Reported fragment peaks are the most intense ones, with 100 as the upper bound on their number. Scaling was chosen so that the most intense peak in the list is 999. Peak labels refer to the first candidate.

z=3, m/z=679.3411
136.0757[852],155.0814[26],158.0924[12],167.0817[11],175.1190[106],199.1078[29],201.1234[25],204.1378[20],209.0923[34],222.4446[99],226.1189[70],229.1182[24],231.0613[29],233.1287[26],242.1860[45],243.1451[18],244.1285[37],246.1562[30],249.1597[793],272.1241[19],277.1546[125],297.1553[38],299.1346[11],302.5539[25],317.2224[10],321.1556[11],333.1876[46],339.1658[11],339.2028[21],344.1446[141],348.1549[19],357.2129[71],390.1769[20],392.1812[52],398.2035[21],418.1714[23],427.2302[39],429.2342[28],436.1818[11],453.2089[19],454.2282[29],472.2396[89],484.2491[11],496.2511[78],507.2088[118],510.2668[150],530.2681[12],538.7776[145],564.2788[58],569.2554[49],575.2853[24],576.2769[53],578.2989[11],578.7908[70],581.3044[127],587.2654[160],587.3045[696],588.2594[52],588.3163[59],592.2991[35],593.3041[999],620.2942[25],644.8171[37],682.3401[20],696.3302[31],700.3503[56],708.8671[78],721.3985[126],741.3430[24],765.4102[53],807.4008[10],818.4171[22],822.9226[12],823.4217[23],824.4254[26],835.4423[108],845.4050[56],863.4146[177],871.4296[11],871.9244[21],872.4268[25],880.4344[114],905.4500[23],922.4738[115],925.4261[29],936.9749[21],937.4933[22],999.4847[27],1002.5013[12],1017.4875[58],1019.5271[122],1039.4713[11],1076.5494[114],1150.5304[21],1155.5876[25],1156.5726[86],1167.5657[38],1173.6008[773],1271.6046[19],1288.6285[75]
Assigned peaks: y1 = 175.1190, y2 = 246.1562, y3 = 333.1876, y4 = 496.2511, y5 = 593.3041, y5++ = 297.1553, y6 = 721.3985, y7 = 835.4423, y8 = 922.4738, y9 = 1019.5271, y9++ = 510.2668, y10 = 1076.5494, y10++ = 538.7776, y11 = 1173.6008, y11++ = 587.3045, y12 = 1288.6285, y12++ = 644.8171, y13++ = 708.8671, y14++ = 765.4102, y15++ = 822.9226, y16++ = 880.4344, y17++ = 936.9749, b2 = 277.1546, b3 = 392.1812, b4 = 507.2088, b5 = 620.2942, b7 = 863.4146, b9 = 1017.4875, y1-NH3 = 158.0924, y5-NH3 = 576.2769, y7-NH3 = 818.4171, y8-NH3 = 905.4500, y9-NH3 = 1002.5013, y10-NH3++ = 530.2681, y11-H2O = 1155.5876, y11-NH3 = 1156.5726, y11-H2O++ = 578.2989, y11-NH3++ = 578.7908, y12-NH3 = 1271.6046, y13-NH3++ = 700.3503, y16-H2O++ = 871.4296, y16-NH3++ = 871.9244, b7-H2O = 845.4050, b9-H2O = 999.4847, a2 = 249.1597, a5 = 592.2991, internal PG = 155.0814, internal ID-CO = 201.1234, internal ID = 229.1182, internal DD = 231.0613, internal LK = 242.1860, internal NK = 243.1451, internal KD = 244.1285, internal PSN = 299.1346, internal PGPS = 339.1658, internal IDD = 344.1446, internal PYS = 348.1549, internal DLK = 357.2129, internal KDPG = 398.2035, internal PSNK = 427.2302, internal PGPSN = 453.2089, internal DDLK = 472.2396, internal PGPSNK = 581.3044, Imm-Y = 136.0757, y15++ isotope = 823.4217, y16-NH3++ isotope = 872.4268
Rank 1: YIDDLKDPGPSNKPYSAR
Posterior probability: 0.99
Modified residues: none
Formula: C90H138N24O30
Precursor mass error: +0.2 ppm
Explained intensity: 87%
Bonds covered: 17 of 17
From protein: fructose-bisphosphatase (KK1_030942, A0A151RXX4)
Location: 303-320

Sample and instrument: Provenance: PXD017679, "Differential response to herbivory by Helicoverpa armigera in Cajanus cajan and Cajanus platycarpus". Organism(s): Cajanus cajan. Conditions of this sample: material: leaf. Peptides were generated by digestion with trypsin. Acquisition was done on Q Exactive HF.